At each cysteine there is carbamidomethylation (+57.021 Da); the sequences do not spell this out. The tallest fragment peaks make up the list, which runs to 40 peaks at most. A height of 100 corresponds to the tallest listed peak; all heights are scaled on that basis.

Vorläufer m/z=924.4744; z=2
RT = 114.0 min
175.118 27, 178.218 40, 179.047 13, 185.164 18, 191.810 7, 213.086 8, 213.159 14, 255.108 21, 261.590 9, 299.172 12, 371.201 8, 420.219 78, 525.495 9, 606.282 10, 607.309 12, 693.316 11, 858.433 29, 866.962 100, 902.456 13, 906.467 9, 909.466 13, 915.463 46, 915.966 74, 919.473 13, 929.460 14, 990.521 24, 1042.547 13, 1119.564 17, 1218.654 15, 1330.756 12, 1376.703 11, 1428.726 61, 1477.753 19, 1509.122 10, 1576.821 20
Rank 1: DRVTSAVEALLSADSASR
Probability: 99%
Precursor mass error: -2.3 ppm
Matched intensity: 77%
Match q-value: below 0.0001
Taxon: Homo sapiens
Precursor neutral mass: 1846.934 Da
Residues whose order the peaks leave open: S5-A6, A13-D14, S15-S17
Fragment matches: [(866.96, "y17++"), (420.22, "y4"), (915.97, "precursor-NH3++"), (1428.73, "b14"), (915.46, "precursor-H2O++"), (858.43, "b8"), (175.12, "y1"), (990.52, "y10"), (255.11, "b2-NH3"), (1576.82, "y16"), (1477.75, "y15"), (1119.56, "y11"), (1218.65, "y12"), (929.46, "b9"), (919.47, "y9"), (902.46, "y9-NH3"), (1042.55, "b10"), (1376.70, "y14"), (693.32, "y7"), (606.28, "y6"), (371.20, "b3")]

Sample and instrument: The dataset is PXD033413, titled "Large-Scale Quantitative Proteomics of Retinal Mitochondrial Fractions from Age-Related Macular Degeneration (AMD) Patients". The sample under study is from Homo sapiens. The sample: material: retinal pigment epithelium, organelle-enriched fraction; clinical group: early AMD (Minnesota Grading System stage 2). The enzyme used for digestion was trypsin. Spectrometer: Orbitrap Fusion Lumos.